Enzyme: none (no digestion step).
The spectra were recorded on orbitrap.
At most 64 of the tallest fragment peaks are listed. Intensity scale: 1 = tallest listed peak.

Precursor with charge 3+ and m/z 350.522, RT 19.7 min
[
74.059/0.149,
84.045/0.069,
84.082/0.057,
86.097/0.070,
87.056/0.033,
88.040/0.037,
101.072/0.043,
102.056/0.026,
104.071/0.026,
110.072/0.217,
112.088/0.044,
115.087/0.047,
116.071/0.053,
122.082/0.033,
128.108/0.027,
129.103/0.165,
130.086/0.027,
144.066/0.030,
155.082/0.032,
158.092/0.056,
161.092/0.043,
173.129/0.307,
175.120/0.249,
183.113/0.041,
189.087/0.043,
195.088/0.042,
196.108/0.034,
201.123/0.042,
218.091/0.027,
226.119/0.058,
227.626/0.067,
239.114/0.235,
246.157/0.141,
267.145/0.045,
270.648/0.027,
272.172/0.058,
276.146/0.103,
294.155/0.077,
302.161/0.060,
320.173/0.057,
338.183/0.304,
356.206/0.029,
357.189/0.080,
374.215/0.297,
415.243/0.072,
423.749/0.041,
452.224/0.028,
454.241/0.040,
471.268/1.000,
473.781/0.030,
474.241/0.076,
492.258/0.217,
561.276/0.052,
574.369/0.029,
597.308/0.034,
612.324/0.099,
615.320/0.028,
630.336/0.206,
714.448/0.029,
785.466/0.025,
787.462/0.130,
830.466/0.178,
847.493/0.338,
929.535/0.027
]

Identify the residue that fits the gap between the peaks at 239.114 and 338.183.
The gap equals 99.069 and corresponds to valine (V), which has a residue mass of 99.068.

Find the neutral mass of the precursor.
1048.544 Da; that is (m/z − 1.00728) times 3.

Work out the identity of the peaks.
y1 +R 175.120
y2 +A 246.157
y3 +Q 374.215
y4 +P 471.268
y6 +GS 615.320
b2 +HT 239.114
b3 +V 338.183
b5 +PG 492.258
y1-NH3 158.092
y3-H2O 356.206
y3-NH3 357.189
y4-NH3 454.241
y4-NH3^2 227.626
y5-H2O^2 270.648
y6-H2O 597.308
b3-H2O 320.173
b6-H2O 561.276
PG internal 155.082
TV-CO internal 173.129
TV-H2O internal 183.113
TV internal 201.123
PQ internal 226.119
immonium T 74.059
immonium Q-NH3 84.045
immonium Q 101.072
immonium H 110.072
immonium R-NH3 112.088

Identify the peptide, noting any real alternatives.
HTVPGSPQAR
Reliability: near certain

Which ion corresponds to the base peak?
It is y4 at m/z 471.268: the last 4 residues (PQAR), charge 1+.

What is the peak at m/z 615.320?
What appears at m/z 615.320 is y6, namely the last 6 residues (GSPQAR), charge 1+.

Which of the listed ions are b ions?
b2, b3 and b5.